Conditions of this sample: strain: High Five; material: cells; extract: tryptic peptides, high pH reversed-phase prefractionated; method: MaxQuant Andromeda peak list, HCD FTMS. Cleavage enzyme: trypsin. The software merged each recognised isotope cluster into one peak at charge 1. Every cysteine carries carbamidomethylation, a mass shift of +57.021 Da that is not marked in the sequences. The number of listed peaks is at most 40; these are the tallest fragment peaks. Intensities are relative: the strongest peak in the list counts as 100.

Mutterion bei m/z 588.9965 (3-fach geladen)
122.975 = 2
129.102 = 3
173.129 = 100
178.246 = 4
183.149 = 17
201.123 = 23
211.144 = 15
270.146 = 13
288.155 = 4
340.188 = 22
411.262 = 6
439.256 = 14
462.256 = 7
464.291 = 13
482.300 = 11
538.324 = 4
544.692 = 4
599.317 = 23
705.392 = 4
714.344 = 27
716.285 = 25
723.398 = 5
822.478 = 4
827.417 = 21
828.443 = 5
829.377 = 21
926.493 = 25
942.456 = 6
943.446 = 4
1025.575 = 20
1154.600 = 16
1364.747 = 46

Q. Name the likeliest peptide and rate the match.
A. SISLPLEVVLN(+0.98)HSEVK
Confidence: 99%

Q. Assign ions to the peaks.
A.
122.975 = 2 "?"
129.102 = 3 "y1-H2O"
173.129 = 100 "a2"
178.246 = 4 "?"
183.149 = 17 "internal-LP-CO"
201.123 = 23 "b2"
211.144 = 15 "internal-LP"
270.146 = 13 "b3-H2O"
288.155 = 4 "b3"
340.188 = 22 "internal-PLE"
411.262 = 6 "internal-ISLP"
439.256 = 14 "internal-PLEV"
462.256 = 7 "y4"
464.291 = 13 "?"
482.300 = 11 "?"
538.324 = 4 "internal-PLEVV"
544.692 = 4 "?"
599.317 = 23 "y5"
705.392 = 4 "?"
714.344 = 27 "y6"
716.285 = 25 "?"
723.398 = 5 "?"
822.478 = 4 "?"
827.417 = 21 "y7"
828.443 = 5 "?"
829.377 = 21 "?"
926.493 = 25 "y8"
942.456 = 6 "?"
943.446 = 4 "?"
1025.575 = 20 "y9"
1154.600 = 16 "y10"
1364.747 = 46 "y12"

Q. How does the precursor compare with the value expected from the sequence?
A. Calc. m/z 588.9962, error +0.4 ppm.

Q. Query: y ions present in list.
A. y4, y5, y6, y7, y8, y9, y10 and y12.

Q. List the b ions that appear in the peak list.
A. b2 and b3.

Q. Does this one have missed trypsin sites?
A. Zero.